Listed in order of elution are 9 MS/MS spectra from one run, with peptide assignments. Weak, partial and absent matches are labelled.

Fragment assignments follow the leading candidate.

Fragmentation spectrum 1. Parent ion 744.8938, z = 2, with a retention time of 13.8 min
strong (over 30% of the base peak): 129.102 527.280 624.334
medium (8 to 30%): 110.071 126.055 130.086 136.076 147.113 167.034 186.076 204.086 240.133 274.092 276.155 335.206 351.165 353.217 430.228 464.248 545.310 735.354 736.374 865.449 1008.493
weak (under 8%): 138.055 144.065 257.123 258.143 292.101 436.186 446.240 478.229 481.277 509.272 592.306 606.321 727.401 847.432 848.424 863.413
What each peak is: 129.102 = y1-H2O; 130.086 = y1-NH3; 147.113 = y1; 240.133 = b2; 257.123 = internal-QQ; 258.143 = y2-H2O; 276.155 = y2; 335.206 = b3-H2O; 353.217 = b3; 430.228 = y4; 464.248 = b4-NH3; 478.229 = internal-PPPGE; 481.277 = b4; 509.272 = y5-H2O; 527.280 = y5; 592.306 = b5-NH3; 606.321 = y6-H2O; 624.334 = y6; 736.374 = precursor-NH3++; 847.432 = b7-H2O; 848.424 = b7-NH3; 865.449 = b7
Proposed sequence: (pyro)-QKIQQQQPPPGEK
Estimated probability: 99%

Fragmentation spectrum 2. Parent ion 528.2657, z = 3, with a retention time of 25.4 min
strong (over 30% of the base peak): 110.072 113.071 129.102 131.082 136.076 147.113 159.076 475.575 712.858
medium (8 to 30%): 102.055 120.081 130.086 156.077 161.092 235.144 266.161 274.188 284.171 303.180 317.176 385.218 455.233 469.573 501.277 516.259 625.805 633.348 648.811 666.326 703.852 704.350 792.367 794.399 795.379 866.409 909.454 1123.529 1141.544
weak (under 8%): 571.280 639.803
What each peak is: 102.055 = imm(E); 110.072 = imm(H); 120.081 = imm(F); 129.102 = y1-H2O; 130.086 = y1-NH3; 131.082 = a2; 147.113 = y1; 159.076 = b2; 266.161 = y2-H2O; 284.171 = y2; 385.218 = y3; 475.575 = y11+++; 516.259 = y4; 633.348 = internal-PERLH; 703.852 = y11-H2O++; 704.350 = y11-NH3++; 712.858 = y11++; 792.367 = y6
Proposed sequence: GTPERLHFEMTHK
Estimated probability: 99%

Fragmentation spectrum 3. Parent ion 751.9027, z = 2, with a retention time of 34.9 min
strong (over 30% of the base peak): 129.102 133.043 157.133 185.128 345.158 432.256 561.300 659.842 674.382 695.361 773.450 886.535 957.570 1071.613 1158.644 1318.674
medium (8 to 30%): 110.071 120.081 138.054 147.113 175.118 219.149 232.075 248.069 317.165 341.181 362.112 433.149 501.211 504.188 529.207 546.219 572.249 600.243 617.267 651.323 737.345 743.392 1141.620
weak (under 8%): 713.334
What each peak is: 129.102 = y1-H2O; 133.043 = imm(C(cam)); 147.113 = y1; 157.133 = a2; 185.128 = b2; 232.075 = internal-AC(cam); 248.069 = internal-C(cam)S; 317.165 = a3; 345.158 = b3; 362.112 = internal-C(cam)SN; 432.256 = y3; 433.149 = internal-AC(cam)SN; 529.207 = b5-NH3; 561.300 = y4; 600.243 = b6-NH3; 617.267 = b6; 651.323 = y11-NH3++; 659.842 = y11++; 674.382 = y5; 695.361 = y12++; 713.334 = b7-NH3; 743.392 = precursor-NH3++; 773.450 = y6; 886.535 = y7; 957.570 = y8; 1071.613 = y9; 1141.620 = y10-NH3; 1158.644 = y10; 1318.674 = y11
Proposed sequence: LAC(cam)SNALVLEREK
Estimated probability: 99%

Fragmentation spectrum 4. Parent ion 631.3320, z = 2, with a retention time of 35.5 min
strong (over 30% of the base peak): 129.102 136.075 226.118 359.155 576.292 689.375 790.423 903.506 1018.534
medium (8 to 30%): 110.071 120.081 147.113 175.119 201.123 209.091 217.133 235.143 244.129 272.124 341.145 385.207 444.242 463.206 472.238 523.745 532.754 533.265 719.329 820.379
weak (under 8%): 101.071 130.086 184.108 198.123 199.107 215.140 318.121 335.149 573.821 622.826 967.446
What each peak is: 101.071 = imm(Q); 175.119 = y1; 215.140 = internal-IT; 226.118 = b2-H2O; 244.129 = b2; 318.121 = y2-NH3; 335.149 = y2; 341.145 = b3-H2O; 359.155 = b3; 444.242 = a4; 463.206 = y3; 472.238 = b4; 573.821 = y9++; 576.292 = y4; 689.375 = y5; 790.423 = y6; 903.506 = y7; 1018.534 = y8
Proposed sequence: DKDITILQC(cam)R
Estimated probability: 99%

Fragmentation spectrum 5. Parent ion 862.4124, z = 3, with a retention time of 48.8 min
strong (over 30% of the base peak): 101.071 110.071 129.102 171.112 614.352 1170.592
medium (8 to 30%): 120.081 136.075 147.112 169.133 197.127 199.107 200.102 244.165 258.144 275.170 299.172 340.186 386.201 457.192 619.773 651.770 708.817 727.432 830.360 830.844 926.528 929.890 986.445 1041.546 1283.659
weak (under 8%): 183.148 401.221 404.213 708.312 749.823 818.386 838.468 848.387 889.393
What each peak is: 101.071 = imm(Q); 110.071 = imm(H); 129.102 = y1-H2O; 147.112 = y1; 171.112 = a2; 199.107 = b2; 200.102 = internal-AQ; 258.144 = y2-NH3; 275.170 = y2; 340.186 = internal-PLE; 386.201 = y3-H2O; 404.213 = y3; 457.192 = b4; 614.352 = y5; 651.770 = b11++; 708.312 = b12++; 708.817 = b12++ 13C; 727.432 = y6; 830.360 = b14++; 838.468 = y7-NH3; 926.528 = y8; 929.890 = b16++; 986.445 = b17++; 1041.546 = y9; 1170.592 = y10; 1283.659 = y11
Proposed sequence: TPEEMKHSQSM(ox)IEDAQLPLEQK
Estimated probability: 55%
Also possible: TPEEM(ox)KHSQSMIEDAQLPLEQK (40%)
Same sequence; the site is what is uncertain.

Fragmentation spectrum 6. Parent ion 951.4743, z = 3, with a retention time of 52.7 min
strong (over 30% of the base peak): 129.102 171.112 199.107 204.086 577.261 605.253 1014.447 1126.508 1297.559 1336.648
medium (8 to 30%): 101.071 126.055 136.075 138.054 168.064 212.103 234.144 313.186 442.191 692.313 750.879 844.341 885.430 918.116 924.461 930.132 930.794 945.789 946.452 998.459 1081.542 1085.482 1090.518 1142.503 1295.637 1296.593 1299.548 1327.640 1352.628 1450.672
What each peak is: 101.071 = imm(Q); 129.102 = y1-H2O; 171.112 = a2; 199.107 = b2; 234.144 = y2; 692.313 = b6; 750.879 = b14++; 885.430 = y24+++; 930.132 = precursor-CH4SO+++; 945.789 = precursor-NH3+++; 1014.447 = y9; 1090.518 = b10; 1142.503 = y10; 1327.640 = y24++; 1352.628 = y12
Proposed sequence: TPPQMHPVTTPAKNPLQTC(cam)LSATM(ox)SK
Estimated probability: 85%
Also possible: something else (15%)

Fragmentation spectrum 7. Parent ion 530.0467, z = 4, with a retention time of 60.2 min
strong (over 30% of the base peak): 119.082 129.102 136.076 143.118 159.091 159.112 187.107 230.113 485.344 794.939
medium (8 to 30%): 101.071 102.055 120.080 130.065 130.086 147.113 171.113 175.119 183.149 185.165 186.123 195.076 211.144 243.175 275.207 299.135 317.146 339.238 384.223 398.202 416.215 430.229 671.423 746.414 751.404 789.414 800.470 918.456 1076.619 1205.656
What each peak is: 101.071 = imm(Q); 102.055 = imm(E); 129.102 = y1-H2O; 130.086 = y1-NH3; 136.076 = imm(Y); 147.113 = y1; 159.091 = imm(W); 159.112 = internal-SV-CO; 183.149 = internal-IP-CO; 186.123 = internal-GK; 187.107 = internal-SV; 211.144 = internal-IP; 230.113 = b2; 243.175 = y4++; 275.207 = y2; 299.135 = b3-H2O; 317.146 = b3; 339.238 = internal-PLK; 384.223 = internal-PTGK; 398.202 = b4-H2O; 416.215 = b4; 485.344 = y4; 671.423 = y5; 746.414 = y12++; 794.939 = y13++; 800.470 = y6; 1076.619 = y8; 1205.656 = y9
Proposed sequence: TQSVIPTGKEYLEWPLKK
Estimated probability: 99%

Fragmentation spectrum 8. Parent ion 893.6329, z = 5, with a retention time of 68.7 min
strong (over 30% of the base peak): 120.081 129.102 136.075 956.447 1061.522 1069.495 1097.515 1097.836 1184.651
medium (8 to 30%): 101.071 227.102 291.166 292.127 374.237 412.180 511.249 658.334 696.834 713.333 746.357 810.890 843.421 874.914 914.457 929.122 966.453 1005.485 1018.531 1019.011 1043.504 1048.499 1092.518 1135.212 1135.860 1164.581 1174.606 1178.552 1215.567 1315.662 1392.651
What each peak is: 101.071 = imm(Q); 120.081 = imm(F); 129.102 = y1-H2O; 136.075 = imm(Y); 227.102 = internal-PE; 291.166 = y3; 292.127 = internal-YQ; 696.834 = y12++; 713.333 = y18+++; 746.357 = y13++; 810.890 = y14++; 843.421 = b8; 874.914 = y15++; 914.457 = b9; 929.122 = y23+++; 956.447 = y16++; 1005.485 = y25+++; 1018.531 = b18++; 1043.504 = b10-H2O; 1048.499 = y26+++; 1061.522 = b10; 1069.495 = y18++; 1097.515 = y27+++; 1135.212 = y28+++; 1174.606 = b11; 1392.651 = y12
Proposed sequence: EKAANSLEAFIFETQDKLYQPEYQEVSTEEQREEISGK
Estimated probability: 90%

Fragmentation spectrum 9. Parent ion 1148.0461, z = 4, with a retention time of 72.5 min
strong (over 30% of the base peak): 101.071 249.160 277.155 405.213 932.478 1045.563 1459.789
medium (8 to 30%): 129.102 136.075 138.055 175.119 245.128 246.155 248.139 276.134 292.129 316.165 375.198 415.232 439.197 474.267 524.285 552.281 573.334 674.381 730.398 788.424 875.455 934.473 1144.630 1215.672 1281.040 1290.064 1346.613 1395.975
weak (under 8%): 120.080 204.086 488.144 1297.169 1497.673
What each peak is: 101.071 = imm(Q); 120.080 = imm(F); 136.075 = imm(Y); 175.119 = y1; 245.128 = internal-FP; 246.155 = y2; 248.139 = internal-QF-CO; 249.160 = a2; 276.134 = internal-QF; 277.155 = b2; 292.129 = internal-YQ; 316.165 = internal-PFA; 375.198 = y3; 405.213 = b3; 415.232 = internal-PFAV; 439.197 = internal-YQF; 474.267 = y4; 488.144 = internal-PDC(cam)D; 524.285 = a4; 552.281 = b4; 573.334 = y5; 674.381 = y6; 730.398 = y14++; 788.424 = y7; 875.455 = y8; 932.478 = y9; 1045.563 = y10; 1144.630 = y11; 1215.672 = y12; 1459.789 = y14
Proposed sequence: IYQFPDC(cam)DSDEDEDFKLQDQALKESIPFAVIGSNTVVEAR
Estimated probability: 90%

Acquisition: The sample is from Homo sapiens. Sample details: material: ejaculated spermatozoa. Digestion enzyme: trypsin. Fragmentation method: HCD.